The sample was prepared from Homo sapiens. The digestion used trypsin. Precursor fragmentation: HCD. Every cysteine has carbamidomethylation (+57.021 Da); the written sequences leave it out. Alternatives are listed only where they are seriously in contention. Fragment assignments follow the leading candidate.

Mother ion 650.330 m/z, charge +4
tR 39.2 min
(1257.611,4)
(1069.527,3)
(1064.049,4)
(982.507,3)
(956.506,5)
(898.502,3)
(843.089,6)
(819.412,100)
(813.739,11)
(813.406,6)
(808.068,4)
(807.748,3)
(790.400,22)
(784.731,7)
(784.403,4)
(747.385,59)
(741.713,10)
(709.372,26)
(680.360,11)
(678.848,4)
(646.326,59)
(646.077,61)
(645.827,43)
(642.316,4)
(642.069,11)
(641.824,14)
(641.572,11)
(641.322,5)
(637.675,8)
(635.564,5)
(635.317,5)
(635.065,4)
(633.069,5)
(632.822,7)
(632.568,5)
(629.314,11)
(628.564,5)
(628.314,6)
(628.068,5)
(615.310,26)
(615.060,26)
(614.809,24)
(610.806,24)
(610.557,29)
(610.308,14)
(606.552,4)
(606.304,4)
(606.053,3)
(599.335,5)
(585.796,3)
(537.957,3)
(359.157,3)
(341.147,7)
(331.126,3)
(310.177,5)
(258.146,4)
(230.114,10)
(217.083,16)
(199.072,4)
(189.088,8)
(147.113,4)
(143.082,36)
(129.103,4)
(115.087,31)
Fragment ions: 115.087 a2; 129.103 y1-H2O; 143.082 b2; 147.113 y1; 189.088 internal ST; 199.072 internal SE-H2O; 217.083 internal SE; 230.114 b3; 310.177 y2; 331.126 internal SEN; 341.147 b4-H2O; 359.157 b4; 537.957 y14+++; 585.796 y10++; 599.335 y16+++; 614.809 y22++++; 615.060 y22++++ iso1; 615.310 y22++++ iso2; 629.314 y11++; 632.568 y23++++; 632.822 y23++++ iso1; 633.069 y23++++ iso2; 637.675 y17+++; 645.827 parent-H2O++++; 646.077 parent-NH3++++; 646.326 parent-NH3++++ iso1; 678.848 y12++; 680.360 y18+++; 709.372 y19+++; 747.385 y20+++; 790.400 y21+++; 819.412 y22+++; 843.089 y23+++; 898.502 y16++; 982.507 y8; 1257.611 y11
Candidates, best first:
- AASENSQDALRVVSTSGEQMKVYK	almost certain, 99%
Modifications: none; Molecular formula: C108H180N32O40S; Share of listed intensity explained: 75%; Backbone bonds with an ion: 15 of 23; Organism: Homo sapiens